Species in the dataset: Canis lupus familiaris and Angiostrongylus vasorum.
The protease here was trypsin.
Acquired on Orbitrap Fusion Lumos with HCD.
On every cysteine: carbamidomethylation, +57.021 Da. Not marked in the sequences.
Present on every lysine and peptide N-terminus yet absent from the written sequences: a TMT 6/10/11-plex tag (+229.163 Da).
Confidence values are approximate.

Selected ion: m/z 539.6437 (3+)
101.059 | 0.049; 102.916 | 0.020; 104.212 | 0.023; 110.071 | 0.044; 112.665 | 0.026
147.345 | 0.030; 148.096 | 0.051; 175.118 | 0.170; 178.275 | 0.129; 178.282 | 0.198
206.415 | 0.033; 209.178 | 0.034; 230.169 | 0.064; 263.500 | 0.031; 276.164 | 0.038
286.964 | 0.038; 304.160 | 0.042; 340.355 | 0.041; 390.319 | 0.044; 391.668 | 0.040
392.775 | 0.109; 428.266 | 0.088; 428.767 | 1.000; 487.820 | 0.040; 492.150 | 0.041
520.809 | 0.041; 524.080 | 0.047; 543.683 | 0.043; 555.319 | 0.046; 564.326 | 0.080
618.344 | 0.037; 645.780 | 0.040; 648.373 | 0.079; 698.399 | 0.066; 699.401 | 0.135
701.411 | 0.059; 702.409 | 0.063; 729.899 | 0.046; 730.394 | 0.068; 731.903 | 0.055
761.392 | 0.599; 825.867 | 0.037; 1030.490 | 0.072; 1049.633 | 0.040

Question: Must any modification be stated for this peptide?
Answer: No.

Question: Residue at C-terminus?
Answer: R (arginine).

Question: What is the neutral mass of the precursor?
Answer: Using (m/z − 1.00728) × 3, the mass is 1615.909 Da.

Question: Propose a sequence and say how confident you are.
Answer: KGPDPSSPAFR
Est. probability: 0.99
Competing matches: nothing close

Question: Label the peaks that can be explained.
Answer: 175.12 y1, 761.39 y7, 1030.49 y10, 428.77 b4^2+, 520.81 b6^2+, 564.33 b7^2+, 648.37 b9^2+, 555.32 b7-H2O^2+, 230.17 intact tag

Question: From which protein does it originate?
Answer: Thrombospondin-1 (THBS1, A0A8I3PPU8, Canis lupus), residues 338 to 348; number of other genes with the same peptide: 1.

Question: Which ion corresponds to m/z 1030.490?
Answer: m/z 1030.490 is assigned as y10, that is, the last 10 residues (GPDPSSPAFR), charge 1+.